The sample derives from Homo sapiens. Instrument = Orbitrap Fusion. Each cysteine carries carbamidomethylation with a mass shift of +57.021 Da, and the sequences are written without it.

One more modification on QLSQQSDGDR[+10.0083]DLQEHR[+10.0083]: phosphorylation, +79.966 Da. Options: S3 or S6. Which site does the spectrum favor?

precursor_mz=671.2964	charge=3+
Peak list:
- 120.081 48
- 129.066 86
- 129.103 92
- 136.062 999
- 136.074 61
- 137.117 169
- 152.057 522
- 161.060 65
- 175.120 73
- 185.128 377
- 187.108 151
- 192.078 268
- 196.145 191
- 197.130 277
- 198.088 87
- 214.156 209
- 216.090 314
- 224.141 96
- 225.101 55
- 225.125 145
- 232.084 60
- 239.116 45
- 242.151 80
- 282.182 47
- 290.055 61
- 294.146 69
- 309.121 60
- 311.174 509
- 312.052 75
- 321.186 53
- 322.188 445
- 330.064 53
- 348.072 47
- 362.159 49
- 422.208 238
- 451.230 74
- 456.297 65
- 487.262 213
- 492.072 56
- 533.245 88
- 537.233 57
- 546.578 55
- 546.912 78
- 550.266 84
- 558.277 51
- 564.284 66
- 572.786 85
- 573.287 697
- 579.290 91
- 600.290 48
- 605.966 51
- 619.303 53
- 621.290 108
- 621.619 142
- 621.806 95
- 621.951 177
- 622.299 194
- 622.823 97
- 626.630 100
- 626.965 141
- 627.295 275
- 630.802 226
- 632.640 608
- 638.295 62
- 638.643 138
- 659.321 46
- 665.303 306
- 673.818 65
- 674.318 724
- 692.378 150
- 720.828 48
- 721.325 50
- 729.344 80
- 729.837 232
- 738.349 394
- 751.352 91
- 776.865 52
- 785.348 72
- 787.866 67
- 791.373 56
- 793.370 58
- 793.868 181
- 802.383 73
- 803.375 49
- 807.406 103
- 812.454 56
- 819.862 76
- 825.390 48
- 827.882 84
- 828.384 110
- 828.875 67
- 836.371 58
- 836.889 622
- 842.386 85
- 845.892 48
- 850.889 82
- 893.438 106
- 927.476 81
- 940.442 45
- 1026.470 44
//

ion(s): y11(2+) at 674.318, y12(2+) at 738.349 and y13(2+) at 802.383 | fits: S3 | does not fit: S6. The location is S3: QLS[+79.9663]QQSDGDR[+10.0083]DLQEHR[+10.0083].

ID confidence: 95%
Labelled peaks: 185.128 [y1], 322.188 [y2], 451.230 [y3], 579.290 [y4], 692.378 [y5], 807.406 [y6], 487.262 [y7(2+)], 573.287 [y9(2+)], 630.802 [y10(2+)], 674.318 [y11(2+)], 738.349 [y12(2+)], 802.383 [y13(2+)], 242.151 [b2], 564.284 [y9-18(2+)], 729.344 [y12-18(2+)], 729.837 [y12-17(2+)], 793.370 [y13-18(2+)], 793.868 [y13-17(2+)], 836.889 [y14-98(2+)], 893.438 [y15-98(2+)], 224.141 [b2-18], 225.125 [b2-17], 311.174 [b3-98], 214.156 [a2], 638.643 [p-98(3+)], 665.303 [p-18(3+)]